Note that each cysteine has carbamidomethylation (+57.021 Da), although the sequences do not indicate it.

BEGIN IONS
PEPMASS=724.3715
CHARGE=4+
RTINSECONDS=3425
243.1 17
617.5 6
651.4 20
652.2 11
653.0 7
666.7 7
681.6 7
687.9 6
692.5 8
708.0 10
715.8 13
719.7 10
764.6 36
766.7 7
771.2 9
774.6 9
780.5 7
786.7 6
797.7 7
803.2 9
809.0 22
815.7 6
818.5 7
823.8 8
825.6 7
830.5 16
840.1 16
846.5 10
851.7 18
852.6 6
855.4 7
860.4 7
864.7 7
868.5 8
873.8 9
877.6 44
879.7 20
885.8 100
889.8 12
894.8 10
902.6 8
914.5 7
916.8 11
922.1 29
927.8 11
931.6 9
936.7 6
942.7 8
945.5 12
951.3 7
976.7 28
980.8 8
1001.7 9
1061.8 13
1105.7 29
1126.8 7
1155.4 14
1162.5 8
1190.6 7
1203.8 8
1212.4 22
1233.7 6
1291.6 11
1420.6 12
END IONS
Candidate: LQTENGEYARQLEEKEVLINQFSR
Conf.: confident
Modified residues: none
Error: -0.0 ppm
Intensity explained: 30%
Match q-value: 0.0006
From protein: Myosin-15 isoform X1 (MYH15, A0ABM5FX89)
Organism: Pogona vitticeps
Annotation: {"617.5": "y10²⁺", "651.4": "y5", "764.6": "y6", "803.2": "y13²⁺", "851.7": "y21³⁺", "877.6": "y7", "976.7": "y8", "980.8": "y16²⁺", "1105.7": "y9", "1126.8": "y18²⁺", "1155.4": "y19²⁺", "1162.5": "b10", "1212.4": "y20²⁺", "1233.7": "y10"}

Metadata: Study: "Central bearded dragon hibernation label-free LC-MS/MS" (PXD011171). Taxon: Pogona vitticeps. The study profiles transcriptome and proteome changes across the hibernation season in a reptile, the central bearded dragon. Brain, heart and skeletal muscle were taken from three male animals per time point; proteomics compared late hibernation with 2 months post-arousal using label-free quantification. Tissue homogenized in RIPA buffer with protease inhibitors, trypsin digestion, nanoLC C18 60 min gradient, Orbitrap Fusion Lumos positive DDA, HCD with ion-trap MS2, label-free quantification, Mascot search. Digestion enzyme: trypsin. Instrument for these spectra: Orbitrap Fusion Lumos. Fragment m/z values are accurate only to about 0.5.